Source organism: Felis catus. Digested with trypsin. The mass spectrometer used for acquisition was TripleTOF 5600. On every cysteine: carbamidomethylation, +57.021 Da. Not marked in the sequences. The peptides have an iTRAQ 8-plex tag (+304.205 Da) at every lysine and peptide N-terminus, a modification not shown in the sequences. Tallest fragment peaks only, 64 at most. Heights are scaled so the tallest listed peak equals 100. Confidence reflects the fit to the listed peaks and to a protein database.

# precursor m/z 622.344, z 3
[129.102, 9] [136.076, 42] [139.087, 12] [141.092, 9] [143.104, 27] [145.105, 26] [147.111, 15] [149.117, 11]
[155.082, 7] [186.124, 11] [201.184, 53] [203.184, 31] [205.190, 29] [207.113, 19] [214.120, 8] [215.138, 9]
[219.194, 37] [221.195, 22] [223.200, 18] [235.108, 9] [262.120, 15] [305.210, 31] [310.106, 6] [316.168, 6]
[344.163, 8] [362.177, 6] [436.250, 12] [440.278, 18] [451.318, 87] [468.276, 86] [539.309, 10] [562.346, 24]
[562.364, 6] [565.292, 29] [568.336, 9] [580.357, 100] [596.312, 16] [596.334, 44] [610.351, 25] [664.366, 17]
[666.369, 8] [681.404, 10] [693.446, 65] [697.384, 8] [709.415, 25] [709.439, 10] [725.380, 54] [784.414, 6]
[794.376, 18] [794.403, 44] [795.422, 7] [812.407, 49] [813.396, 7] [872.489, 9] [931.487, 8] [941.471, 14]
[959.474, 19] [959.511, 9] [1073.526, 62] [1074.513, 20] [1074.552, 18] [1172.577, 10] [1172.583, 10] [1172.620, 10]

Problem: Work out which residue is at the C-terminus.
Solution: Lysine, i.e. K.

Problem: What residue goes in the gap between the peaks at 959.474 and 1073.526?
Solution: The step is 114.052; asparagine (N) has residue mass 114.043 and matches it.

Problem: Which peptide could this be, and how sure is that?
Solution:
  YQESFNVIEK - 0.99

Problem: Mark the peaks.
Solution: 451.318 -> y1; 580.357 -> y2; 693.446 -> y3; 468.276 -> b1; 596.334 -> b2; 725.380 -> b3; 812.407 -> b4; 959.474 -> b5; 1073.526 -> b6; 1172.583 -> b7; 562.346 -> y2-H2O; 794.403 -> b4-H2O; 941.471 -> b5-H2O; 440.278 -> a1; 568.336 -> a2; 697.384 -> a3; 784.414 -> a4; 931.487 -> a5; 186.124 -> NV-CO internal; 207.113 -> SF-CO internal; 214.120 -> NV internal; 235.108 -> SF internal; 262.120 -> FN internal; 136.076 -> Imm-Y; 305.210 -> tag ion

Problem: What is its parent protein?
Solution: Enoyl-CoA hydratase 1 (ECH1, A0ABI8AAK7), residues 141 to 150.

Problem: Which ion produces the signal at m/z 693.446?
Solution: Ion: y3. m/z: 693.446. Corresponds to the last 3 residues (IEK), charge 1+.

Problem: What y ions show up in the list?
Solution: y1, y2 and y3.